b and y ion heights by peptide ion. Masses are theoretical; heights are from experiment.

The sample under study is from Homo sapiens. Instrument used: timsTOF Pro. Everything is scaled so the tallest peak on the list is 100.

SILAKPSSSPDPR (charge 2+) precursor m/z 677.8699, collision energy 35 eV
272.1717	100	y2
314.2074	33	b3
385.2445	33	b4
513.3395	24	b5
745.3475	26	y7
842.4003	32	y8
970.4952	29	y9
1041.5323	17	y10
1083.5681	17	b11
1180.6208	14	b12

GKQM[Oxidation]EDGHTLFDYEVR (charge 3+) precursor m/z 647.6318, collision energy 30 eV
274.1874	38	y2
314.1823	16	b3
403.2299	35	y3
450.1874	38	b8++
461.2177	50	b4
500.7113	83	b9++
557.2533	39	b10++
566.2933	100	y4
590.2603	34	b5
590.2933	27	y9++
618.8040	36	y10++
630.7875	14	b11++
681.3203	51	y5
688.3010	92	b12++
705.2872	64	b6
740.8388	41	y12++
762.3087	6	b7
769.8326	28	b13++
814.3565	62	y13++
828.3887	69	y6
834.3539	12	b14++
878.3858	82	y14++
899.3676	27	b8
941.4727	61	y7
1000.4153	47	b9
1042.5204	54	y8
1113.4994	21	b10
1236.6007	23	y10
1351.6277	14	y11

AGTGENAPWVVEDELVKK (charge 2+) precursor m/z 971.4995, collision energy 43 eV
275.2078	46	y2
287.1350	44	b4
374.2762	43	y3
416.1776	17	b5
487.3603	33	y4
530.2205	38	b6
601.2576	100	b7
616.4028	33	y5
698.3104	40	b8
731.4298	9	y6
860.4724	65	y7
884.3897	23	b9
959.5408	22	y8
983.4581	20	b10
1058.6093	20	y9
1082.5265	30	b11
1211.5691	8	b12
1341.7413	41	y11
1412.7784	28	y12

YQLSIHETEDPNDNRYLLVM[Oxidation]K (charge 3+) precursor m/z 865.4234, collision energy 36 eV
292.1292	70	b2
294.1482	94	y2
526.7997	69	y8++
689.8610	78	y11++
742.3882	100	b6
747.3745	95	y12++
811.8958	55	y13++
862.4196	47	y14++
926.9409	48	y15++
995.4704	30	y16++
1101.5267	61	b18++
1151.0609	62	b19++
1152.0704	43	y19++
1216.5481	60	b10
1281.6620	16	y10

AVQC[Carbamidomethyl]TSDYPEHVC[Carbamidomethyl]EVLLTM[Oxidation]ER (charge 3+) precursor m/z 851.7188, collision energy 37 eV
299.1714	68	b3
451.1969	14	y3
459.2020	56	b4
552.2446	91	y4
665.3287	11	y5
778.4128	26	y6
896.4238	66	y14++
944.9138	77	b16++
953.9373	66	y15++
997.4533	81	y16++
1006.5237	41	y8
1047.9772	100	y17++
1127.9926	72	y18++
1192.0217	23	y19++
1265.6228	12	y10

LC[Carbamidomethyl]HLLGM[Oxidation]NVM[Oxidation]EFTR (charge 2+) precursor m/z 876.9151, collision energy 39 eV
274.1220	78	b2
411.1809	72	b3
423.2350	56	y3
524.2650	100	b4
637.3490	77	b5
699.3130	44	y5
798.3815	39	y6
841.4059	28	b7
912.4244	24	y7
1059.4598	33	y8
1116.4812	35	y9
1229.5653	24	y10

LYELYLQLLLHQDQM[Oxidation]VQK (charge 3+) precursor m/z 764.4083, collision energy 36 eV
275.1714	61	y2
277.1547	68	b2
406.1973	85	b3
515.2427	54	y8++
519.2813	55	b4
521.2752	26	y4
628.3268	82	y10++
649.3338	49	y5
682.3447	30	b5
684.8688	100	y11++
748.8981	53	y12++
764.3607	54	y6
795.4287	33	b6
805.4402	69	y13++
886.9718	51	y14++
892.4193	9	y7
923.4873	21	b7
943.5139	58	y15++
1008.0352	71	y16++
1009.0268	75	b16++
1029.4781	46	y8
1089.5668	45	y17++
1142.5623	56	y9
1149.6554	48	b9
1255.6464	31	y10

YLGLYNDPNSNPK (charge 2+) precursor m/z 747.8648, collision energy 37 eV
244.1656	100	y2
277.1547	78	b2
334.1761	59	b3
358.2085	55	y3
445.2405	49	y4
447.2602	51	b4
656.3362	57	y6
724.3665	23	b6
771.3632	50	y7
839.3934	10	b7
885.4061	84	y8
1048.4694	54	y9
1050.4891	26	b9
1218.5750	10	y11

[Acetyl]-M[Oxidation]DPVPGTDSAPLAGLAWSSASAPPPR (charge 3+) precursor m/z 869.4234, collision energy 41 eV
272.1717	34	y2
305.0802	60	b2
369.2245	56	y3
402.1329	100	b3
466.2773	86	y4
501.2014	49	b4
537.3143	64	y5
563.7856	32	y11++
620.3276	6	y12++
624.3464	42	y6
655.2756	32	b6
695.3835	20	y7
782.4155	41	y8
789.4254	32	y16++
868.4600	20	y18++
869.4476	45	y9
1053.5343	50	y22++
1055.5269	12	y10
1126.5640	15	y11
1239.6481	5	y12
1296.6696	29	y13
1367.7067	23	y14

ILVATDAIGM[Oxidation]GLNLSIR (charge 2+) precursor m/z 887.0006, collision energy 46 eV
227.1754	65	b2
326.2438	51	b3
375.2350	27	y3
397.2809	86	b4
488.3191	65	y4
498.3286	34	b5
602.3621	100	y5
613.3555	28	b6
684.3926	31	b7
715.4461	51	y6
772.4676	31	y7
919.5030	34	y8
976.5244	79	y9
1089.6085	8	y10
1160.6456	44	y11
1275.6726	16	y12
1376.7202	15	y13
1447.7573	18	y14

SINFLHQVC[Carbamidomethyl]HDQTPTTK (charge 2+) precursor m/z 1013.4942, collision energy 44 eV
446.2609	100	y4
547.3086	100	y5
840.4363	60	b7
927.4531	85	y8
1087.4836	94	y9
1186.5521	92	y10

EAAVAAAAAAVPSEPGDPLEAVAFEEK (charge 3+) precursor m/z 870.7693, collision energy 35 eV
272.1241	48	b3
276.1554	47	y2
405.1980	34	y3
442.2296	49	b5
513.2667	32	b6
552.2664	48	y4
566.7979	56	y10++
584.3038	58	b7
623.3035	76	y5
624.3113	100	y11++
655.3409	52	b8
701.3484	98	y13++
722.3719	24	y6
726.3781	52	b9
793.4091	62	y7
797.4152	85	b10
857.9122	66	y16++
896.4836	60	b11
922.4517	39	y8
942.9649	43	y18++
1014.0020	24	y20++
1035.5356	11	y9
1132.5885	18	y10
1209.6110	31	b14
1401.6897	19	y13

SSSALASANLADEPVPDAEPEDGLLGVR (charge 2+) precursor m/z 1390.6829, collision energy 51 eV
331.2088	85	y3
333.1405	89	b4
444.2929	92	y4
517.2617	27	b6
557.3770	37	y5
604.2937	60	b7
614.3984	80	y6
675.3308	75	b8
729.4254	45	y7
789.3737	52	b9
902.4578	79	b10
955.5208	26	y9
973.4949	54	b11
1084.5634	56	y10
1088.5219	56	b12
1155.6005	12	y11
1217.5645	100	b13
1367.6802	62	y13
1413.6857	12	b15
1563.8013	12	y15
1692.8439	26	y16